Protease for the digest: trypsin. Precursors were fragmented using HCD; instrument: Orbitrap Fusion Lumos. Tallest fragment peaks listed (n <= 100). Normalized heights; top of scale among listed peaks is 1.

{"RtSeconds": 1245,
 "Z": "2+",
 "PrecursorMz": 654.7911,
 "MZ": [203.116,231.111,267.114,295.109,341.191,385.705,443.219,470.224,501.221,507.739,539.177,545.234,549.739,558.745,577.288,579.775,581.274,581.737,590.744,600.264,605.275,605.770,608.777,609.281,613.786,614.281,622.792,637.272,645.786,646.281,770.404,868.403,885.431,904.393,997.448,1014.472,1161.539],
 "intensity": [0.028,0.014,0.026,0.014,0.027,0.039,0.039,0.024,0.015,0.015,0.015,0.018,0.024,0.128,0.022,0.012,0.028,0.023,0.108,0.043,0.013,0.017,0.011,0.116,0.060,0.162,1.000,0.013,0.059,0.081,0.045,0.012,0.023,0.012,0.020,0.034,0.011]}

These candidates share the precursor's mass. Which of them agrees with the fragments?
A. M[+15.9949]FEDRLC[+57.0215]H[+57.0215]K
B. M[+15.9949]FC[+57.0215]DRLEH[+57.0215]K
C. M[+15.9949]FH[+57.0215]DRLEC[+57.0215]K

A, which is M[+15.9949]FEDRLC[+57.0215]H[+57.0215]K. b and y ions matched in the spectrum: 13 for A, 7 for B and 6 for C.

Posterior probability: 0.90
Interpreted peaks:
231.11: b2-CH4SO
267.11: a2
295.11: b2
341.19: y2
385.71: y5^2
443.22: y6^2
501.22: y3
507.74: y7^2
539.18: b4
581.27: y8^2
581.74: b8^2
622.79: parent-CH4SO^2
645.79: parent-H2O^2
646.28: parent-NH3^2
770.40: y5
868.40: y6-NH3
885.43: y6
904.39: b7-CH4SO
997.45: y7-NH3
1014.47: y7
1161.54: y8